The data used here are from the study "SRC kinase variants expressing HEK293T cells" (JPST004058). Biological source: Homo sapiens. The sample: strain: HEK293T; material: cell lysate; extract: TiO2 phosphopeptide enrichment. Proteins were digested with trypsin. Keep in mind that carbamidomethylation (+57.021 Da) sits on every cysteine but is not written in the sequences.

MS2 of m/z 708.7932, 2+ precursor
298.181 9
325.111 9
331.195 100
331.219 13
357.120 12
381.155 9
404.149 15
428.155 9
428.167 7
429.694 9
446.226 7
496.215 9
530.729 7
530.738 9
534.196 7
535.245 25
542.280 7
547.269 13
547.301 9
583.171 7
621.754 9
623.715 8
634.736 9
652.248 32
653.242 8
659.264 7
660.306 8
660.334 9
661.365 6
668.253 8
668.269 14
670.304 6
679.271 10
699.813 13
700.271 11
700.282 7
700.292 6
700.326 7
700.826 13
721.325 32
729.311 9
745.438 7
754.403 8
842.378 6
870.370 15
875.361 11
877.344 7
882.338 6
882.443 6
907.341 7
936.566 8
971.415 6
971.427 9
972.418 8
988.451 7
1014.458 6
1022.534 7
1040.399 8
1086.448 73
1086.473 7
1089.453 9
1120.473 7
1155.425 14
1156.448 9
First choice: IY[Phospho]AMHWGTDSR
Match probability: 0.99
Mods: phosphorylation on Y2
Formula: C59H86N17O20PS
Precursor mass error: +1.8 ppm
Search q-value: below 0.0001
Precursor neutral mass: 1415.572 Da
Peak annotations:
298.181 9 "unassigned"
325.111 9 "unassigned"
331.195 100 "unassigned"
331.219 13 "unassigned"
357.120 12 "b2"
381.155 9 "unassigned"
404.149 15 "unassigned"
428.155 9 "b3"
428.167 7 "unassigned"
429.694 9 "y7++"
446.226 7 "unassigned"
496.215 9 "unassigned"
530.729 7 "unassigned"
530.738 9 "y9++"
534.196 7 "unassigned"
535.245 25 "y5"
542.280 7 "unassigned"
547.269 13 "unassigned"
547.301 9 "unassigned"
583.171 7 "internal Y[Phospho]AMH"
621.754 9 "unassigned"
623.715 8 "unassigned"
634.736 9 "unassigned"
652.248 32 "y10++"
653.242 8 "unassigned"
659.264 7 "unassigned"
660.306 8 "unassigned"
660.334 9 "unassigned"
661.365 6 "unassigned"
668.253 8 "unassigned"
668.269 14 "unassigned"
670.304 6 "unassigned"
679.271 10 "unassigned"
699.813 13 "unassigned"
700.271 11 "unassigned"
700.282 7 "p-NH3++"
700.292 6 "unassigned"
700.326 7 "unassigned"
700.826 13 "unassigned"
721.325 32 "y6"
729.311 9 "unassigned"
745.438 7 "unassigned"
754.403 8 "unassigned"
842.378 6 "unassigned"
870.370 15 "unassigned"
875.361 11 "unassigned"
877.344 7 "unassigned"
882.338 6 "b6"
882.443 6 "unassigned"
907.341 7 "unassigned"
936.566 8 "unassigned"
971.415 6 "y8-H2O"
971.427 9 "unassigned"
972.418 8 "unassigned"
988.451 7 "unassigned"
1014.458 6 "unassigned"
1022.534 7 "unassigned"
1040.399 8 "b8"
1086.448 73 "unassigned"
1086.473 7 "unassigned"
1089.453 9 "unassigned"
1120.473 7 "unassigned"
1155.425 14 "b9"
1156.448 9 "unassigned"